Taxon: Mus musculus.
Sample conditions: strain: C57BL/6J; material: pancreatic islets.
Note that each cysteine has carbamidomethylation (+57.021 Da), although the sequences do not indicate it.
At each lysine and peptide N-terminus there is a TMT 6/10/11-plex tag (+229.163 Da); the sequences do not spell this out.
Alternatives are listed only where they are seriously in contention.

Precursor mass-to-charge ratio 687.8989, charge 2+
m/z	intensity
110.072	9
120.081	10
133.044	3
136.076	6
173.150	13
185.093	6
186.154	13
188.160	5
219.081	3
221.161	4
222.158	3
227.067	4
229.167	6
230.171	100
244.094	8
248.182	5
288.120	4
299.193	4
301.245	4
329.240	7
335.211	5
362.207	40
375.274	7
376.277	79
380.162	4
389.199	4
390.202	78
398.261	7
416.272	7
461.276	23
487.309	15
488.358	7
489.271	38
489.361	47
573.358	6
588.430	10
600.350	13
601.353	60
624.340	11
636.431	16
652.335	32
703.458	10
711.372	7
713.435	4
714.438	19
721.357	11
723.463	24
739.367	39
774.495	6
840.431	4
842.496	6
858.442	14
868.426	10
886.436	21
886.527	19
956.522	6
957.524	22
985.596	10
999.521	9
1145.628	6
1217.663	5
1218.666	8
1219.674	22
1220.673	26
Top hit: VCYSFLK
Posterior probability: 99%
Other candidates: none close
Modified residues: only the fixed ones | Calculated monoisotopic mass: 1373.7783 Da | Error: +3.6 ppm | Cleavages seen: 6 of 6 | Order not fixed by the main ion series: none
Assignments: 376.277 (y1), 489.361 (y2), 636.431 (y3), 723.463 (y4), 886.527 (y5), 329.240 (b1), 489.271 (b2), 652.335 (b3), 739.367 (b4), 886.436 (b5), 999.521 (b6), 721.357 (b4-H2O), 868.426 (b5-H2O), 301.245 (a1), 461.276 (a2), 624.340 (a3), 711.372 (a4), 858.442 (a5), 120.081 (imm F), 133.044 (imm C(cam)), 136.076 (imm Y), 230.171 (tag ion)